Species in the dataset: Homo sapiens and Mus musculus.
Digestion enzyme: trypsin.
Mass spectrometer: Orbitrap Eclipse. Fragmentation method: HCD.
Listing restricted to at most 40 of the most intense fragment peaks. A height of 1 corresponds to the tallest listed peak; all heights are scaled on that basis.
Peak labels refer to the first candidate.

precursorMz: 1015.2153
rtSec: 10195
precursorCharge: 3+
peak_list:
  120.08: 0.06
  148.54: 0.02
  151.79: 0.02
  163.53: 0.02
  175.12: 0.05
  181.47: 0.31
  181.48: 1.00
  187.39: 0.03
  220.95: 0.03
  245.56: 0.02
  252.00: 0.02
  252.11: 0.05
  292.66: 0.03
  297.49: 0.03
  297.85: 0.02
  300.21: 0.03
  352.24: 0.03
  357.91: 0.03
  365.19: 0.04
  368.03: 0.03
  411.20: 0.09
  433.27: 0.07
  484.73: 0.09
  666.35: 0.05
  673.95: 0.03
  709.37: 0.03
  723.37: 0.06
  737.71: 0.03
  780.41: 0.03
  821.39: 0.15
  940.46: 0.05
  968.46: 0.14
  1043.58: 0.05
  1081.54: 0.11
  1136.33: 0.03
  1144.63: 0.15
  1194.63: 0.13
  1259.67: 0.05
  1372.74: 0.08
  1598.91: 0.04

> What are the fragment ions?
y1 +R = 175.12; y9 = 1043.58; y10 +T = 1144.63; y11 +D = 1259.67; y12 +L = 1372.74; y14 +LI = 1598.91; b1 +(tmtpro)-Q = 433.27; b4 +C(cam)NN = 821.39; b5 +F = 968.46; b6 +L = 1081.54; b7 +L = 1194.63; b8++ +H = 666.35; b9++ +N = 723.37; a5 = 940.46; LHN internal = 365.19; imm. F = 120.08

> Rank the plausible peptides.
(tmtpro)-QC(cam)NNFLLHNLILDTGITQQLVER, confident

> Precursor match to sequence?
The mass error is -0.2 ppm, as the calculated m/z is 1015.2155.

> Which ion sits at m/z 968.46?
The annotation at m/z 968.46 is b5, which stands for the first 5 residues (QCNNF), charge 1+.

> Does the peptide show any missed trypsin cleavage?
Zero.

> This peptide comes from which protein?
Voltage-dependent calcium channel subunit alpha-2/delta-2 (CACNA2D2, Q9NY47, Homo sapiens), residues 721 to 743 (other genes whose proteins hold it: 1).